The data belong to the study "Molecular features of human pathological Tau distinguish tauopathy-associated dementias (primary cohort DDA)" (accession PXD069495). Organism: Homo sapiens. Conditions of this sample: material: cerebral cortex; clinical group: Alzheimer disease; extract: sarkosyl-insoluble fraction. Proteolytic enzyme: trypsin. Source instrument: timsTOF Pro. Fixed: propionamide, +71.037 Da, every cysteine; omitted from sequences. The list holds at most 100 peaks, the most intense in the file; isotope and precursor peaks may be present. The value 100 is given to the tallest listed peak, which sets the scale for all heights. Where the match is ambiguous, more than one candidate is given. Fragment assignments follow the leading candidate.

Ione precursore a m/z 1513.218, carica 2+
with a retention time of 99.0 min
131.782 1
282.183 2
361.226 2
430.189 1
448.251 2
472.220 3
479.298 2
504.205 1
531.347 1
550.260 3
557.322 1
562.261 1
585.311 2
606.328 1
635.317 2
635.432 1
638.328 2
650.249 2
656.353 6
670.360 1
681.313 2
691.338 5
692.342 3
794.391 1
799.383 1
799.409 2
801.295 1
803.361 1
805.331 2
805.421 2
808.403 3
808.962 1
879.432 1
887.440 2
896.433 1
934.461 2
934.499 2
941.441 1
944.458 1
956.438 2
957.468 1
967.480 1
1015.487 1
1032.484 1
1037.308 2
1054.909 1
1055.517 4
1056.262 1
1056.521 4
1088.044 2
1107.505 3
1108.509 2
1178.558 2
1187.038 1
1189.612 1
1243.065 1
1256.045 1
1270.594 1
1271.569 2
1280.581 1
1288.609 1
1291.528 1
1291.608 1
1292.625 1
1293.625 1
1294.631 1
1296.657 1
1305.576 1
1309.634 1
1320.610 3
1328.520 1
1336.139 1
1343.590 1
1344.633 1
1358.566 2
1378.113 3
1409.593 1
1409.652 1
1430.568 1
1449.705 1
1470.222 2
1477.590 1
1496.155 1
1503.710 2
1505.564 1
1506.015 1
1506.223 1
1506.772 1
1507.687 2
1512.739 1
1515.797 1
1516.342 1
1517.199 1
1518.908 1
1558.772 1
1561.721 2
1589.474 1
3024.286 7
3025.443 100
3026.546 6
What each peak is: 361.226 y3 +SVR, 448.251 y4 +S, 691.338 y7 +GDA, 1107.505 y10 +CEI, 670.360 b6, 799.409 b7 +E, 1015.487 b9 +SE, 1178.558 b10 +Y, 1291.608 b11 +I, 1449.705 b13 +SA, 1558.772 y14-H2O, 3025.443 prec, 692.342 y7+i, 1108.509 y10+i
Plausible peptides:
1. VLCSPVESEYISAEQIVCEIGDASSVR: probable, 90%
Modified residues: only the fixed ones | Share of listed intensity explained: 48% | Protein's organism: Homo sapiens